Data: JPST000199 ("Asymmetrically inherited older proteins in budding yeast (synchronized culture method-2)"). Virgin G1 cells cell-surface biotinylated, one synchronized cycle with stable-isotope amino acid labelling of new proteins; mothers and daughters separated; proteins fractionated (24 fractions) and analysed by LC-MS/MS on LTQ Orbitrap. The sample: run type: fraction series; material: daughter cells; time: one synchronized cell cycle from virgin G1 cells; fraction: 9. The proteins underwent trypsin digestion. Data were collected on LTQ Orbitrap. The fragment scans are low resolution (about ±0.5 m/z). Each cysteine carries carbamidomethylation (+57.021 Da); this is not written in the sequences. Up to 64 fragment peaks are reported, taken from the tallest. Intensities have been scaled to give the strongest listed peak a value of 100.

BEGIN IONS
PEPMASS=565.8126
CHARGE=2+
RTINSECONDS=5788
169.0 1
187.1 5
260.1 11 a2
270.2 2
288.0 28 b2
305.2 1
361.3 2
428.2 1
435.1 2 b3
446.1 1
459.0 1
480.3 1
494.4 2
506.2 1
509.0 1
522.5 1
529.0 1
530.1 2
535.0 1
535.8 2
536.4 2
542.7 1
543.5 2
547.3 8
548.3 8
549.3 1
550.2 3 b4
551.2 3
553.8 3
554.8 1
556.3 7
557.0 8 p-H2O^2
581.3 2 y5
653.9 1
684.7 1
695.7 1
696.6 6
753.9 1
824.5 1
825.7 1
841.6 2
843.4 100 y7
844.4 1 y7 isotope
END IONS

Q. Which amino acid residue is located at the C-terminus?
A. The residue is lysine (K).

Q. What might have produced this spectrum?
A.
#1 TWFDTLTIK(+6) 0.95

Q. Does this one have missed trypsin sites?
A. No missed cleavages.

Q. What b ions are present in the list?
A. b2, b3 and b4.

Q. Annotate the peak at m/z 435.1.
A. The peak at m/z 435.1 is assigned to b3, which represents the first 3 residues (TWF), charge 1+.